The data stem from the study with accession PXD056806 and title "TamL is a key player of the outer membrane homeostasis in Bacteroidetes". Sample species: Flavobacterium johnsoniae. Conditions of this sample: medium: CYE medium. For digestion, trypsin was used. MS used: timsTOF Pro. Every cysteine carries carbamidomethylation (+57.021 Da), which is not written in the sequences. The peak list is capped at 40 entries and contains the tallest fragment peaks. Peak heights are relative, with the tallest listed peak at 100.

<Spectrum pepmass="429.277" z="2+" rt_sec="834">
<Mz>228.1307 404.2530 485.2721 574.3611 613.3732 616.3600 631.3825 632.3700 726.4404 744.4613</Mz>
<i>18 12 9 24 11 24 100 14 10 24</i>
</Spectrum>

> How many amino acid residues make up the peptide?
A total of 8 residues.

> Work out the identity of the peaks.
y3 (404.2530) | y5 (574.3611) | y6 (631.3825) | y7 (744.4613) | y6-H2O (613.3732) | y7-H2O (726.4404)

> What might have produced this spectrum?
IIGGLEKK
ID confidence: very strong

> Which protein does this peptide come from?
ATP-dependent zinc metalloprotease FtsH (ftsH, A0A1J7BSN8), residues 433 to 440.